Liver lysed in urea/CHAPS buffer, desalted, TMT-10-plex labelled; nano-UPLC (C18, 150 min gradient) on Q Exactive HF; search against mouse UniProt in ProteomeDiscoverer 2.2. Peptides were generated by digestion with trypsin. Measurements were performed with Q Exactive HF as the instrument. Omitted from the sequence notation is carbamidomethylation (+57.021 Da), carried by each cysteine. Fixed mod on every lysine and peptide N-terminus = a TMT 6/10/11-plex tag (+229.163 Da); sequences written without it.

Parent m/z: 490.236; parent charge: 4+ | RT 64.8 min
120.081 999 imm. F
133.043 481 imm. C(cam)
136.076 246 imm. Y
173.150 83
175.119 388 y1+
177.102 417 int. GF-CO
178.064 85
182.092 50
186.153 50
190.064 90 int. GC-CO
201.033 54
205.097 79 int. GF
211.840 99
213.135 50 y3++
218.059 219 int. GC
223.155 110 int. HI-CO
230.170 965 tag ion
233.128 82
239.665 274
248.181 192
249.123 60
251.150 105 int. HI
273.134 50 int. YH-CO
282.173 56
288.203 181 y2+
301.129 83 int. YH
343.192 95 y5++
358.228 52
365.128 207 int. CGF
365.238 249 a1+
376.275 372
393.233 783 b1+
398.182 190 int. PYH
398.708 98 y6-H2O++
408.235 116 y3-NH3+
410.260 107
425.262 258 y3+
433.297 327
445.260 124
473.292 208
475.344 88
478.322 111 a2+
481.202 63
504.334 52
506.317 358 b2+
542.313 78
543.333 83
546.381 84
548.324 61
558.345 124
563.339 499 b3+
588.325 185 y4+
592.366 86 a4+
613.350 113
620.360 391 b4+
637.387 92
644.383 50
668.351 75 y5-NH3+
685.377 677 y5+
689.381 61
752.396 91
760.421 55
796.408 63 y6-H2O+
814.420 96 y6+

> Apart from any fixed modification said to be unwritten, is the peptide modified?
Negative.

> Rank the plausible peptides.
YIGGCCGFEPYHIR
Assignment confidence: 99%
Other contenders: none

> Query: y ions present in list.
y1, y2, y3, y4, y5 and y6.

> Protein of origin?
Betaine--homocysteine S-methyltransferase 1 (Bhmt, O35490), residues 295 to 308; number of other genes with the same peptide: 1.

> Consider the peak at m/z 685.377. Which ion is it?
The ion observed at m/z 685.377 is y5+. It represents the last 5 residues (PYHIR), charge 1+.